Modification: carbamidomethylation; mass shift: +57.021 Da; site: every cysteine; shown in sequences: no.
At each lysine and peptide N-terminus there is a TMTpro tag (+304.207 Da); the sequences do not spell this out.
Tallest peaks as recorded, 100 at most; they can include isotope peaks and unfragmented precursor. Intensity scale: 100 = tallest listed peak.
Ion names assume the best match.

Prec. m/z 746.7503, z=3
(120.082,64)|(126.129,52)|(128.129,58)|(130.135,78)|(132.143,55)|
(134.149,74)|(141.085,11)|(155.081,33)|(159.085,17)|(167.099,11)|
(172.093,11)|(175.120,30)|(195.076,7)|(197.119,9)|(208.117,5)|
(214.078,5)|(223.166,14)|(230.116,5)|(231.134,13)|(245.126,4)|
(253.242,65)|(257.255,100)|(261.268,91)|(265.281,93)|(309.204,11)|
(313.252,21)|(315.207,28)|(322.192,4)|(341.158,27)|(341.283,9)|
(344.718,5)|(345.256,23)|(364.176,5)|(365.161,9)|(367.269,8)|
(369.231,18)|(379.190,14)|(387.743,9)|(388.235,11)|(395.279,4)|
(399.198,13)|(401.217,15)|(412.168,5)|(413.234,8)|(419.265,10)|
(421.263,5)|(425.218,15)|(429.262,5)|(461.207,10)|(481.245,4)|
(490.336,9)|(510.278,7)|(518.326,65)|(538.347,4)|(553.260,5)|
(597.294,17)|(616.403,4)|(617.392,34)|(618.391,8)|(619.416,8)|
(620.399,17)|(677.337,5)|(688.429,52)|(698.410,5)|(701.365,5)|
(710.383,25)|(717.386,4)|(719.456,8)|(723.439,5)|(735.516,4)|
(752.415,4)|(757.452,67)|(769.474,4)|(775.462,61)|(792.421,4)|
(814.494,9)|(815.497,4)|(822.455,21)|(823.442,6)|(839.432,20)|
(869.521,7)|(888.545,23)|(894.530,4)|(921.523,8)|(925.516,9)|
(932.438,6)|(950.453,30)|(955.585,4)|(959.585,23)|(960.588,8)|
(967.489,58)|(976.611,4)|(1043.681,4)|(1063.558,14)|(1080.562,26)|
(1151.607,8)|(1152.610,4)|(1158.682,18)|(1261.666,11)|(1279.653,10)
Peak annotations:
175.120,y1
322.192,y2
597.294,y5
710.383,y6
839.432,y7
967.489,y8
1080.562,y9
1151.607,y10
1279.653,y11
419.265,b1
518.326,b2
617.392,b3
688.429,b4
775.462,b5
888.545,b6
959.585,b7
1158.682,b9
950.453,y8-17
1063.558,y9-17
1261.666,y11-18
757.452,b5-18
490.336,a2
120.082,imm F
126.129,reporter
128.129,reporter
130.135,reporter
132.143,reporter
134.149,reporter
618.391,b3 iso1
960.588,b7 iso1
1152.610,y10 iso1
Ranking:
* NVVASLAQALQELSTSFR (high)
Formula: C92[13C]7H165N25[15N]2O31 | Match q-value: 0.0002 | From protein: Syntaxin-16 (Stx16, G3GWU0) | Protein positions: 161-178 | Order not shown by the fragments: S14-S16

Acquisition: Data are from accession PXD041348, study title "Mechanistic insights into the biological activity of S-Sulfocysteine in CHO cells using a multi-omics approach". Derived from Cricetulus griseus. Digested with trypsin. The instrument in this experiment was timsTOF Pro.